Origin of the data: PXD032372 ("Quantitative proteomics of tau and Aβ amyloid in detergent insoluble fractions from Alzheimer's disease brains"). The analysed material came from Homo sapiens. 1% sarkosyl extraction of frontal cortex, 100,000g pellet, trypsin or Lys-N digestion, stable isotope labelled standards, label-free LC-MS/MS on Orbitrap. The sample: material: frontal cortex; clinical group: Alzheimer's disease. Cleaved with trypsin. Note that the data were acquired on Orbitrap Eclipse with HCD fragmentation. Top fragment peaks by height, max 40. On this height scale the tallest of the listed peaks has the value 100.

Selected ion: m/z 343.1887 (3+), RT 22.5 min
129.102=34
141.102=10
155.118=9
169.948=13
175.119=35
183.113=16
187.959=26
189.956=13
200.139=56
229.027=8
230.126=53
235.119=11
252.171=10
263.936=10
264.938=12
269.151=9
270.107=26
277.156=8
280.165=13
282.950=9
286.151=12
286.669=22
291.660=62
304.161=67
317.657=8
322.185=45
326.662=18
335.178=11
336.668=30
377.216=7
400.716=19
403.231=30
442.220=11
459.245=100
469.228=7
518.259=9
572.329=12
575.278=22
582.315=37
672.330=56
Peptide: NLKPGDVER - near certain
Mods: none | Monoisotopic mass: 1026.5458 Da | Mass error: -1.5 ppm | Source protein: Protein kinase C gamma type (PRKCG, P05129) | Protein positions: 230-238 | Species: Homo sapiens | Precursor neutral mass: 1026.544 Da | Termini: one end was not made by the enzyme | Order not fixed by the main ion series: N1-L2
Fragment annotation: y2 at 304.16, y6 at 672.33, a2 at 200.14, y1 at 175.12, y6(2+) at 336.67, y3 at 403.23, int PGD at 270.11, y5 at 575.28, y7(2+) at 400.72, y2-H2O at 286.15, y4 at 518.26